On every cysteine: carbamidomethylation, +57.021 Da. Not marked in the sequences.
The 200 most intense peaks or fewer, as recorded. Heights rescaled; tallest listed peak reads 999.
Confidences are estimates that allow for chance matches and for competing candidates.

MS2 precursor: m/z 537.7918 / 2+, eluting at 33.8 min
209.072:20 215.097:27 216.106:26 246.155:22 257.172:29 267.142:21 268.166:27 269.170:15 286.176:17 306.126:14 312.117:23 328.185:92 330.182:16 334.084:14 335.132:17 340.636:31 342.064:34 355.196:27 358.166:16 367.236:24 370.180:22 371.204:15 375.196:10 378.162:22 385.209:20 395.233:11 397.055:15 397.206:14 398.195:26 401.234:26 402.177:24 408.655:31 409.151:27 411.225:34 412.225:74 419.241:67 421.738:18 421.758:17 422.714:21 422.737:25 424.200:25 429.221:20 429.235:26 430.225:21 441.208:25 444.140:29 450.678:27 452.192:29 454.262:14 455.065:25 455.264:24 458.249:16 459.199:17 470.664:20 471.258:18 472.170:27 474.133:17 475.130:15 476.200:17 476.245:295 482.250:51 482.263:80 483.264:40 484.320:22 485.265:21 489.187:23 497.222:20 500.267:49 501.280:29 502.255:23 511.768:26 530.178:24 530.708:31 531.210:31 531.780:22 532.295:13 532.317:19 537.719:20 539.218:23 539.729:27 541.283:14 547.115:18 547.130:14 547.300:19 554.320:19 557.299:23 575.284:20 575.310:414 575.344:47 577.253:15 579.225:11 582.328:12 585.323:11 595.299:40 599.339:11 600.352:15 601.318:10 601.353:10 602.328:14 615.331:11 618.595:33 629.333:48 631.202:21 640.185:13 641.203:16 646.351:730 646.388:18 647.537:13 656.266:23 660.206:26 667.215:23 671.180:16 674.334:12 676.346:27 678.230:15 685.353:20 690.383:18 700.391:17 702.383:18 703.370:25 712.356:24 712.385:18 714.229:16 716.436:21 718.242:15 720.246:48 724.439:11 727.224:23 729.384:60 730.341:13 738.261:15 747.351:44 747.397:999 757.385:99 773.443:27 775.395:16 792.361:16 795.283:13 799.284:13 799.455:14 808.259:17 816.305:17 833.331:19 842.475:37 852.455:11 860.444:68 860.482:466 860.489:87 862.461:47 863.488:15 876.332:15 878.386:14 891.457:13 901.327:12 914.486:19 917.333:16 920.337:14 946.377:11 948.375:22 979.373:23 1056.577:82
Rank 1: DVLTAVTEAR
Estimated confidence: near certain
Mods: none
Chemical formula: C45H79N13O17
Precursor mass error: -2.5 ppm
Intensity explained: 52%
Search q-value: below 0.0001
Source protein: LemA protein (CCNA_03568, A0A0H3CDF3)
Residues: 75-84
Protein's organism: Caulobacter vibrioides
Measured neutral mass: 1073.569 Da
Order taken from the database: D1-V2, A9-R10
Peak identities: 246.16 = y2, 268.17 = internal LTA-H2O, 286.18 = internal LTA, 328.19 = b3, 358.17 = y3-NH3, 375.20 = y3, 411.23 = b4-H2O, 421.74 = y8-H2O 2+, 429.24 = b4, 476.25 = y4, 482.26 = b5-H2O, 483.26 = b5-H2O 13C, 500.27 = b5, 557.30 = y5-H2O, 575.31 = y5, 599.34 = b6, 629.33 = y6-NH3, 646.35 = y6, 700.39 = b7, 729.38 = y7-H2O, 747.40 = y7, 842.48 = y8-H2O, 860.48 = y8

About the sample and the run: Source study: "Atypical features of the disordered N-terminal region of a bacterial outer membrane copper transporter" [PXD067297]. Material from Caulobacter vibrioides NA1000 was analysed. Caulobacter vibrioides strains with mutated or truncated PcoB (outer membrane copper transporter) and PcoA were compared by proteomics of periplasmic/outer membrane fractions. The study asks how the PcoB N-terminal domain affects PcoA and PcoB abundance and stability. Recorded for this sample: strain: NA1000; medium: PYE. Enzyme: trypsin. For these measurements the instrument was timsTOF Pro.